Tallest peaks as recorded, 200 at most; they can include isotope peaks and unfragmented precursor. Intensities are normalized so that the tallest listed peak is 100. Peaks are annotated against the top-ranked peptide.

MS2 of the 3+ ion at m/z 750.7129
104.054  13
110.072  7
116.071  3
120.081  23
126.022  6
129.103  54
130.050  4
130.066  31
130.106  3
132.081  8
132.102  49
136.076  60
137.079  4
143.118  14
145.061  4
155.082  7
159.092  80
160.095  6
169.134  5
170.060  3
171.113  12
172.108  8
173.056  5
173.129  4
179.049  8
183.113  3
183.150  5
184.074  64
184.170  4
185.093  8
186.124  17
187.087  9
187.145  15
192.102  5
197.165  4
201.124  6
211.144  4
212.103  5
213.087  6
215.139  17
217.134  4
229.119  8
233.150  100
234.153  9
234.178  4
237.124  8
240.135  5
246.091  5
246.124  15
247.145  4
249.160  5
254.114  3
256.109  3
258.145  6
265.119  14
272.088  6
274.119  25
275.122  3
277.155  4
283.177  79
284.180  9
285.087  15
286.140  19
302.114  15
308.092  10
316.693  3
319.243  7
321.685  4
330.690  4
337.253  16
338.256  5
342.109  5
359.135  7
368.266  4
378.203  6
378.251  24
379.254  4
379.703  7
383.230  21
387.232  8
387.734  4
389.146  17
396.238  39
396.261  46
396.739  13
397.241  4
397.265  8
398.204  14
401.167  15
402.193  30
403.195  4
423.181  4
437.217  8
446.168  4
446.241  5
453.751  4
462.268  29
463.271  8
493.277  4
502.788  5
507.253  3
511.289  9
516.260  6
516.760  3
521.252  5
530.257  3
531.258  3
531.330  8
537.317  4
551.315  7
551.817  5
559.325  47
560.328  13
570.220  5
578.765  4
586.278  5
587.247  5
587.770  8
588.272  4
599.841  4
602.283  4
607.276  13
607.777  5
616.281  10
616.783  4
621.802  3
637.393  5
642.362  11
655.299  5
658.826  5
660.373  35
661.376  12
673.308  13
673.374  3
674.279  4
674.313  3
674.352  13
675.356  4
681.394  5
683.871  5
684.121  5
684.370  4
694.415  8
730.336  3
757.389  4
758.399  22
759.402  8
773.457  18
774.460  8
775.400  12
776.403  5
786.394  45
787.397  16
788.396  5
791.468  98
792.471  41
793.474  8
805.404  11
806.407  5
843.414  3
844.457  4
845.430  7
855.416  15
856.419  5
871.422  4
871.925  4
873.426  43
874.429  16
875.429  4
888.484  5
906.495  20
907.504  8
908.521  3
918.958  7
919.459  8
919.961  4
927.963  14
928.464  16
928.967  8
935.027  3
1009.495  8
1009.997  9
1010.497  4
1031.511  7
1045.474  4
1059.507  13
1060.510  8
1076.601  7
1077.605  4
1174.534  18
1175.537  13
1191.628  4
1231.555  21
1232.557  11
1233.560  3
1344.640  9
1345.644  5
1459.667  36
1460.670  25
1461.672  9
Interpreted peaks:
104.054	imm M
132.102	y1
136.076	imm Y
137.079	imm Y 13C
143.118	internal-GL-CO
145.061	internal-DG-CO
155.082	internal-PG
159.092	imm W
160.095	imm W 13C
171.113	internal-GL
173.056	internal-DG
173.129	internal-SI-CO
183.113	internal-SI-H2O
185.093	internal-PS
186.124	internal-GK
201.124	internal-SI
213.087	internal-DP
215.139	y2-H2O
229.119	internal-LD
233.150	y2
234.153	y2 13C
237.124	internal-YT-CO
246.091	b2
246.124	internal-SW-CO
249.160	internal-LY-CO
256.109	internal-SW-H2O
265.119	internal-YT
274.119	internal-SW
275.122	internal-SW 13C
277.155	internal-LY
283.177	internal-PGK
284.180	internal-PGK 13C
286.140	internal-DGL
302.114	internal-WD
359.135	internal-WDG
378.203	y3-H2O
387.232	y7-H2O++
387.734	y7-H2O++ 13C
389.146	internal-SWD
396.238	y7++
396.261	internal-PGKL
396.739	y7++ 13C
397.241	y7++ 13C2
397.265	internal-PGKL 13C
398.204	internal-DPGK
401.167	internal-DGLD
402.193	b3
403.195	b3 13C
437.217	b8++
446.168	internal-SWDG
453.751	y8++
521.252	b9-H2O++
530.257	b9++
559.325	internal-PGKLY
560.328	internal-PGKLY 13C
578.765	b10-H2O++
586.278	b5
587.770	b10++
588.272	b10++ 13C
607.276	b11-H2O++
607.777	b11-H2O++ 13C
616.281	b11++
616.783	b11++ 13C
637.393	y5
655.299	b6-H2O
660.373	internal-PGKLYT
661.376	internal-PGKLYT 13C
673.308	b6
674.313	b6 13C
694.415	y6
730.336	b13++
758.399	a7
759.402	a7 13C
773.457	y7-H2O
774.460	y7-H2O 13C
786.394	b7
787.397	b7 13C
788.396	b7 13C2
791.468	y7
792.471	y7 13C
793.474	y7 13C2
845.430	a8
855.416	b8-H2O
856.419	b8-H2O 13C
871.422	b16++
871.925	b16++ 13C
873.426	b8
874.429	b8 13C
875.429	b8 13C2
888.484	y8-H2O
906.495	y8
907.504	y8 13C
918.958	b17-H2O++
919.459	b17-H2O++ 13C
919.961	b17-H2O++ 13C2
927.963	b17++
928.464	b17++ 13C
928.967	b17++ 13C2
1009.495	b18++
1009.997	b18++ 13C
1010.497	b18++ 13C2
1031.511	a9
1059.507	b9
1060.510	b9 13C
1076.601	y10
1077.605	y10 13C
1174.534	b10
1175.537	b10 13C
1191.628	y11
1231.555	b11
1232.557	b11 13C
1233.560	b11 13C2
1344.640	b12
1345.644	b12 13C
1459.667	b13
1460.670	b13 13C
1461.672	b13 13C2
Possible identities:
#1 MNRPSSISWDGLDPGKLYTL	99%
Mods: none
Chemical formula: C100H156N26O31S
Calculated monoisotopic mass: 2249.1151 Da
Protein match: Phosphatidylethanolamine-binding protein 1 (Pebp1, P70296)
Residues: 47-66
Observed mass: 2249.117 Da
Stretches of unproven order: M1-N2, P4-S5

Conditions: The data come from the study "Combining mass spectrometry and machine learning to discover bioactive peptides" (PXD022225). The sample material stems from Mus musculus. Experimental condition: material: liver; strain: C57BL/KS; genotype: Lepr db/+; health: lean control; time: age 15 weeks. Enzyme field: none; sample not digested. For these spectra the fragmentation method was HCD.